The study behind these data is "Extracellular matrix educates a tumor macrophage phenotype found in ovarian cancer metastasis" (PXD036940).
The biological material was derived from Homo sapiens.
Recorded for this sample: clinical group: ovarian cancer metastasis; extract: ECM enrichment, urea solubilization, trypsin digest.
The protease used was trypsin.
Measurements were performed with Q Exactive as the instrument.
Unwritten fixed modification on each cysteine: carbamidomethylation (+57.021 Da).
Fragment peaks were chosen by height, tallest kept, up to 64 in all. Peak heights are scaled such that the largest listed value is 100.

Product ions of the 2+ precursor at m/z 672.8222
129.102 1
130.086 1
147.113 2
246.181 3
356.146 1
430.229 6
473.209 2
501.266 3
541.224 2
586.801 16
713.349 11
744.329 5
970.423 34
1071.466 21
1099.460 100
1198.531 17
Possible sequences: {"GN[Deamidated]GSRPSSPEEVK": "98%"}
Modifications: deamidation on N2; Theoretical neutral mass: 1343.6317 Da; Precursor mass error: -1.4 ppm; Share of listed intensity explained: 91%; Bonds covered: 6 of 12; From protein: Collagen alpha-1(XIV) chain (COL14A1, Q05707); Taxon: Homo sapiens; Order not fixed by the main ion series: G1-N2, G3-R5, P6-S8, P9-E10
Labelled peaks:
129.102 1 y1-H2O
130.086 1 y1-NH3
147.113 2 y1
246.181 3 y2
356.146 1 int PEE
430.229 6 ?
473.209 2 b5
501.266 3 ?
541.224 2 b11-H2O++
586.801 16 y11++
713.349 11 ?
744.329 5 b8
970.423 34 b10
1071.466 21 a11
1099.460 100 b11
1198.531 17 b12